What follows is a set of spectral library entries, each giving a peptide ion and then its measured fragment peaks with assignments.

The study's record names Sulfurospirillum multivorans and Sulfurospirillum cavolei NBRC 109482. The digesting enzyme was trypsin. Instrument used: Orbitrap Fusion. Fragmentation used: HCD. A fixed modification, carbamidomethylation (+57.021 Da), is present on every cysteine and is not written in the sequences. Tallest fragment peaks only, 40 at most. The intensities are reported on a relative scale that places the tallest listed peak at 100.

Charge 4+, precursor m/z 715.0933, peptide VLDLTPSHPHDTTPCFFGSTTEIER
1073.62: 12.62
1039.51: 30.86 y9
1002.58: 36.40
909.93: 11.42 b16 2+
903.51: 93.75
892.44: 100.00 y8
874.43: 9.07 y8-H2O
856.42: 9.40
836.39: 19.93 b15 2+
835.42: 25.51 y7
790.89: 21.96
790.43: 87.60
748.38: 26.03 y6
733.40: 12.57
707.85: 12.57 b13 2+
698.85: 8.10 b13-H2O 2+
647.34: 36.04 y5
634.34: 25.17
546.29: 19.12 y4
542.32: 8.12 b5
526.30: 19.30
509.27: 15.84
481.28: 16.08
427.23: 15.05
417.25: 12.71 y3
413.21: 8.56
410.20: 15.36
382.21: 12.29
356.19: 10.17
328.19: 25.51 b3
314.15: 10.06
258.09: 13.59 internal PC
230.10: 9.42 internal PC-CO
229.12: 10.41 internal LD
213.16: 25.27 b2
201.12: 9.10 internal LD-CO
185.16: 47.90 a2
175.12: 17.66 y1
120.08: 40.70 F immonium
103.05: 12.09
Confidence: 0.99

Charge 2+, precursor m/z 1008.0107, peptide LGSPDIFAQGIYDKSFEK
1600.68: 43.60
1513.65: 30.33
1454.70: 17.28
1432.71: 53.93 y12
1366.58: 38.49
1365.58: 27.13
1355.62: 31.07
1313.71: 23.86
1285.64: 46.76 y11
1237.54: 35.92
1236.54: 21.32
1214.61: 25.75 y10
1122.51: 18.62
1086.55: 43.24 y9
998.50: 20.53
922.95: 25.17 y16 2+
916.44: 29.54 y7
907.41: 42.54
879.44: 46.18 y15 2+
794.33: 60.59
695.26: 61.40
638.35: 27.98 y5
510.26: 16.91 y4
470.22: 18.84 b5
385.26: 20.62
343.16: 37.06
326.17: 23.29 internal PDI
315.13: 24.78
279.12: 20.37
272.12: 42.06
216.10: 18.88
213.09: 29.38
175.12: 22.50
173.46: 21.75
173.45: 100.00
171.11: 40.55 b2
147.11: 33.16 y1
136.08: 22.96 Y immonium
129.10: 55.99 y1-H2O
120.08: 23.69 F immonium
Confidence: 0.99

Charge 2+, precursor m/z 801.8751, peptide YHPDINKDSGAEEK
1383.66: 3.71
1382.66: 2.65
1302.62: 82.13 y12
1284.61: 7.08 y12-H2O
1205.57: 2.83 y11
1156.51: 5.95
1090.54: 7.50 y10
1061.59: 4.83
1027.47: 4.76
977.45: 4.68 y9
863.41: 3.82 y8
784.42: 7.59
773.39: 2.68
737.35: 11.69
735.32: 4.62 y7
720.34: 7.21 y13 2+
711.34: 4.17 y13-H2O 2+
683.34: 3.96 internal PDINKD
651.81: 26.78 y12 2+
638.32: 3.63
620.29: 8.97 y6
545.33: 5.32
440.21: 2.63 internal PDIN
387.19: 2.36 y3-H2O
326.17: 2.39 internal PDI
301.13: 100.00 b2
284.10: 23.13
276.16: 4.97 y2
273.13: 25.34 a2
258.14: 3.51 y2-H2O
228.11: 2.52
213.09: 2.47 internal PD
173.45: 24.91
173.45: 3.05
171.06: 3.92
166.06: 16.44
147.11: 5.13 y1
136.08: 2.50 Y immonium
129.10: 9.38 y1-H2O
110.07: 5.76 H immonium
Confidence: 0.99

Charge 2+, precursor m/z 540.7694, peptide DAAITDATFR
1060.56: 1.45
894.47: 19.30 y8
853.41: 1.67
823.43: 36.89 y7
805.42: 1.88 y7-H2O
710.35: 100.00 y6
692.34: 2.24 y6-H2O
666.32: 3.56
609.30: 22.46 y5
594.82: 3.59
545.34: 1.65
530.79: 1.66
494.27: 28.03 y4
438.73: 2.41 y8-H2O 2+
423.24: 4.11 y3
406.21: 1.60 y3-NH3
371.19: 3.25 b4
343.20: 2.69 a4
322.19: 2.19 y2
305.16: 2.21 y2-NH3
288.20: 1.81
288.12: 1.76 internal TDA
258.11: 59.08 b3
244.17: 1.87
217.08: 2.00 internal TD
215.14: 2.71 internal IT
213.09: 8.75
203.09: 2.53
201.12: 1.83
199.18: 1.78
187.14: 1.65 internal IT-CO
187.07: 61.67 b2
185.13: 4.25 internal AI
175.12: 6.78 y1
175.09: 4.32
159.08: 25.22 a2
157.13: 11.45 internal AI-CO
141.07: 2.09
129.10: 3.26
127.09: 3.96
Confidence: 0.99

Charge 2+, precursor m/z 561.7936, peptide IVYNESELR
1009.50: 13.95 y8
921.40: 1.85
910.43: 100.00 y7
893.40: 5.40 y7-NH3
892.42: 1.60 y7-H2O
758.33: 1.13
747.36: 27.51 y6
730.34: 3.77 y6-NH3
633.32: 12.43 y5
615.31: 1.65 y5-H2O
504.28: 12.25 y4
455.72: 1.95 y7 2+
447.20: 1.46 y7-NH3 2+
417.25: 2.31 y3
407.16: 1.61 internal YNE
288.20: 7.85 y2
278.11: 4.26 internal YN
263.14: 1.06 internal VY
261.09: 1.39
250.12: 1.01 internal YN-CO
235.14: 2.40 internal VY-CO
233.09: 1.31
213.16: 21.59 b2
185.16: 52.00 a2
175.12: 4.40 y1
173.45: 1.35
136.08: 15.43 Y immonium
129.10: 1.15
101.16: 1.02
101.16: 2.03
Confidence: 0.99

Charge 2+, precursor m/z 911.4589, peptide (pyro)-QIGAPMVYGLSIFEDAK
1469.74: 27.44 y13
1372.68: 8.23 y12
1241.64: 48.46 y11
1142.57: 100.00 y10
1130.52: 6.81
979.51: 62.01 y9
972.46: 6.49
922.49: 11.38 y8
901.42: 5.99
809.40: 30.49 y7
786.39: 13.29
735.37: 17.92 y13 2+
729.37: 5.45
722.37: 9.28 y6
680.34: 10.72 b7
609.29: 26.03 y5
581.28: 34.11 b6
553.28: 6.62 a6
505.28: 24.29
501.28: 6.76
491.23: 7.19 internal PMVY
462.22: 10.18 y4
450.23: 55.22 b5
422.24: 6.76 a5
353.18: 54.54 b4
333.18: 9.48 y3
328.17: 43.77 internal PMV
325.19: 17.99 a4
300.17: 11.30
282.14: 22.44 b3
254.15: 6.96 a3
229.10: 50.20 internal PM
225.12: 11.11 b2
218.15: 9.59 y2
201.11: 24.90 internal PM-CO
173.45: 11.87
153.10: 9.92
147.11: 5.70 y1
136.08: 7.69 Y immonium
129.10: 7.71 y1-H2O
Confidence: 0.99